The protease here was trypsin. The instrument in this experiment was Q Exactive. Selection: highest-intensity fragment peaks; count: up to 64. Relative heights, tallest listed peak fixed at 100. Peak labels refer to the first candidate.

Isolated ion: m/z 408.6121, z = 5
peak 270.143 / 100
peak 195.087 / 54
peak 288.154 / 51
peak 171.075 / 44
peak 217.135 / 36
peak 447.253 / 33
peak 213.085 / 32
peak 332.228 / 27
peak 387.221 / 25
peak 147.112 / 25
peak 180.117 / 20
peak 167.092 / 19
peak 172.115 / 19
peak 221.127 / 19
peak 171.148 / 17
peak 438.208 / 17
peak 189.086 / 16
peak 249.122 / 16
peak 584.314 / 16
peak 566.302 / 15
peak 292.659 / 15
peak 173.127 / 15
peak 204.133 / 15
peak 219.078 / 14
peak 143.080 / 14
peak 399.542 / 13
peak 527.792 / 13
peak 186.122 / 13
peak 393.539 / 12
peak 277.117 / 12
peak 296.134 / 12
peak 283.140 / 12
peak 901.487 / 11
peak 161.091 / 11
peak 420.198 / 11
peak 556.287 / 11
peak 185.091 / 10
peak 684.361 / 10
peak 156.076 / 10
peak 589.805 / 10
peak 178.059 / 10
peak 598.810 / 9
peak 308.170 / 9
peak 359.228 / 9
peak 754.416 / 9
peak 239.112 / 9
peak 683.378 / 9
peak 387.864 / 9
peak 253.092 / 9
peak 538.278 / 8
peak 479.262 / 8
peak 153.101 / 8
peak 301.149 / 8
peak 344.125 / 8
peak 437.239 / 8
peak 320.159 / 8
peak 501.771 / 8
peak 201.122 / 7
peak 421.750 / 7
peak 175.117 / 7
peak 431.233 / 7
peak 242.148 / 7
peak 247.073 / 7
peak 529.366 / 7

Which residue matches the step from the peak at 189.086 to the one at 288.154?
The interval measures 99.068 and matches valine (V), residue mass 99.068.

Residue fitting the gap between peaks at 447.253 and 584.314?
The residue matching the gap of 137.061 is histidine (H), residue mass 137.059.

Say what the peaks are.
y1	147.112
y3	332.228
y4	447.253
y5	584.314
y5(2+)	292.659
y6	683.378
y7	754.416
y8	901.487
y9(2+)	501.771
y11(2+)	598.810
y11(3+)	399.542
y12(3+)	437.239
b2	189.086
b3	288.154
b4	387.221
y11-H2O(2+)	589.805
b2-H2O	171.075
b3-H2O	270.143
a2	161.091
a4	359.228
internal GH-CO	167.092
internal TV-CO	173.127
internal PD-CO	185.091
internal GK	186.122
internal GH	195.087
internal TV	201.122
internal PD	213.085
internal DM-CO	219.078
internal TF-CO	221.127
internal HT	239.112
internal DM	247.073
internal TF	249.122
internal HN(deam)	253.092
internal GHT	296.134
internal N(deam)GK	301.149
internal IGH	308.170
internal TFA	320.159
internal PDM	344.125
internal HN(deam)GK	438.208

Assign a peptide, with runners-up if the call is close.
STVVPDMIGHTFAVHN(deam)GKK
Estimated confidence: almost certain, 98%

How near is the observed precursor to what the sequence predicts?
The m/z calculates to 408.6134, so the error is -3.2 ppm.

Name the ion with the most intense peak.
The peak at m/z 270.143 is b3-H2O: the first 3 residues (STV), charge 1+ after loss of water.

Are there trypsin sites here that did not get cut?
1 left uncut: after K18.

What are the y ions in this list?
y1, y3, y4, y5, y6, y7, y8, y9, y11 and y12.